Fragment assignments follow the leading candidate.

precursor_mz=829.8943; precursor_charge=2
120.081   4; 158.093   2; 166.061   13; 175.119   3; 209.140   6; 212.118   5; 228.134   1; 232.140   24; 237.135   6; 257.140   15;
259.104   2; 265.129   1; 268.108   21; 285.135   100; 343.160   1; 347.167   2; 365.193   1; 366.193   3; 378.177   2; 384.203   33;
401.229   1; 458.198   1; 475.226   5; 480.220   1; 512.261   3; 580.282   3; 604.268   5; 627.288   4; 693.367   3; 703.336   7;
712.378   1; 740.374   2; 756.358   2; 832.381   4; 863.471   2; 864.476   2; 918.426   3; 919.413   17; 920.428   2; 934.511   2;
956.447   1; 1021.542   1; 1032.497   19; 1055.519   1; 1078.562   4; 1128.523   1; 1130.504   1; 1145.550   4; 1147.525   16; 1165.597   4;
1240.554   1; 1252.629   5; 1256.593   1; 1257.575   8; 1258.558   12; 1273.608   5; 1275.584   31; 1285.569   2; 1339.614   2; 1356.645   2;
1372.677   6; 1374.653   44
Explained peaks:
- y_1 +R, 175.119
- y_2 +G, 232.140
- y_3 +D, 347.167
- y_4 +Q, 475.226
- y_5 +E, 604.268
- y_6 +V, 703.336
- y_7 +Q[+0.9840], 832.381
- y_8 +S, 919.413
- y_9 +L, 1032.497
- y_10 +N[+0.9840], 1147.525
- y_11 +Q, 1275.584
- y_12 +V, 1374.653
- y_13^2+ +H, 756.358
- b_2 +FH, 285.135
- b_3 +V, 384.203
- b_4 +Q, 512.261
- b_5 +N[+0.9840], 627.288
- b_6 +L, 740.374
- b_8 +SQ[+0.9840], 956.447
- b_9 +V, 1055.519
- y_1-NH3, 158.093
- y_4-NH3, 458.198
- y_10-NH3, 1130.504
- y_11-H2O, 1257.575
- y_11-NH3, 1258.558
- y_12-H2O, 1356.645
- b_3-H2O, 366.193
- a_2, 257.140
- a_6, 712.378
- HV-CO internal, 209.140
- VQ internal, 228.134
- HV internal, 237.135
- VQN[+0.9840] internal, 343.160
- HVQ internal, 365.193
- HVQN[+0.9840] internal, 480.220
- Imm-F, 120.081
Candidate: FHVQN[+0.9840]LSQ[+0.9840]VEQDGR (confidence 99%)
Mods: deamidation on N5 and deamidation on Q8 | Formula: C70H107N21O26 | Monoisotopic mass: 1657.7696 Da | Precursor error: +2.7 ppm | Intensity explained: 80% | Bond coverage: 13 of 13

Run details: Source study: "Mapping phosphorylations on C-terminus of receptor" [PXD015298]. The study maps phosphorylation sites on the C-terminal tail of the engineered receptor β2V2R, a GPCR in complex with beta-arrestin, produced in insect cells. Gel bands of the receptor were digested and analysed to find the phosphorylation states of C-terminal peptides. Experimental condition: organism: Spodoptera frugiperda; extract: in-gel tryptic digest. Enzymatic digestion was performed using trypsin. Instrument used: Q Exactive HF. The peak lists were processed by MaxQuant, which moves fragments of known charge to their 1+ m/z.